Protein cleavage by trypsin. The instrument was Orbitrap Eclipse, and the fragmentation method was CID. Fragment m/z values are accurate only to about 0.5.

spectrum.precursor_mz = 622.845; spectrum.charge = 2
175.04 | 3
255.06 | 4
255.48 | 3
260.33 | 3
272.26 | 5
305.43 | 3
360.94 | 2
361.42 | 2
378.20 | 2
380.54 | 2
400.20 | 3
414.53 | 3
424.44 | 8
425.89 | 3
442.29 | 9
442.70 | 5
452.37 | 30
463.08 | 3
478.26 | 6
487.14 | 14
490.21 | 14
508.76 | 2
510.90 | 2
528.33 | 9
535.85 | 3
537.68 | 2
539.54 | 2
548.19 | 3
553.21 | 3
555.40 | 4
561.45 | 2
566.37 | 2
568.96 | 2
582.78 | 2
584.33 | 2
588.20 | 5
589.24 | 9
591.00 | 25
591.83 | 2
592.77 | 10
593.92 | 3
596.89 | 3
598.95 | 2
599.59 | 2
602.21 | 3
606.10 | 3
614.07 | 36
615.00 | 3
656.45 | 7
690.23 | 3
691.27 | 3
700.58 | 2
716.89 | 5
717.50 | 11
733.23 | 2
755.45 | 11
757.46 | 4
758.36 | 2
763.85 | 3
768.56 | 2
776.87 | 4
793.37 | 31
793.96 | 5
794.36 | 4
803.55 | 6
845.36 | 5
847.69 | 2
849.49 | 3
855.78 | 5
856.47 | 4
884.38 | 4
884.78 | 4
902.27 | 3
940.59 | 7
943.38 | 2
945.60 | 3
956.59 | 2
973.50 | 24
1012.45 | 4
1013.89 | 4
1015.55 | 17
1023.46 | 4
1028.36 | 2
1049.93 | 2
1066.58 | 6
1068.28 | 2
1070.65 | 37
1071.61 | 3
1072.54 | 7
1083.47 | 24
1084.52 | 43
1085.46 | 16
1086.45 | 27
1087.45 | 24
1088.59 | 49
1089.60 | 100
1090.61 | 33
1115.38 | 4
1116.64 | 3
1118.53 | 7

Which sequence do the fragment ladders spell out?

The precursor, m/z 622.845 with charge state 2+, has neutral mass 1243.675 Da.

The y ions, taken from the C-terminus, build up from water plus a proton (19.018):
y1 175.04: +156.02 = R
y2 272.26: +97.22 = P
y ion 400.20: +127.94 = a gap that may be Q, or A + G (this step gives no order)
y ion 528.33: +128.13 = Q
y ion 656.45: +128.12 = Q
y ion 793.37: +136.92 = H
Intact peptide (MH+) less the final y ion: 451.31 = F with the terminal +304.21

Reading the b ions from the N-terminus, with a proton (1.007) as the start:
b1 452.37: +451.36 = F with the terminal +304.21
b2 589.24: +136.87 = H
b3 717.50: +128.26 = Q
b4 845.36: +127.86 = Q
b ion 973.50: +128.14 = a gap that may be Q, or A + G (this step gives no order)
b ion 1070.65: +97.15 = P
Between the last b ion and the whole peptide (MH+ - H2O): 156.02 = R

Sequence with mass gaps: (tmtpro)-FHQQ[128.14]PR.

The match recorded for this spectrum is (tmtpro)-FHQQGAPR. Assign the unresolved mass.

The gap of 128.14 is GA, calculated 128.059.
Peptide mass: 1243.675 Da (calculated).

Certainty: 99%
Labelled peaks:
| m/z | ion |
|---|---|
| 175.04 | y1 |
| 272.26 | y2 |
| 400.20 | y4 |
| 424.44 | a1 |
| 452.37 | b1 |
| 528.33 | y5 |
| 561.45 | a2 |
| 589.24 | b2 |
| 614.07 | precursor-H2O++ |
| 656.45 | y6 |
| 717.50 | b3 |
| 793.37 | y7 |
| 845.36 | b4 |
| 973.50 | b6 |
| 1070.65 | b7 |
| 1071.61 | b7 13C |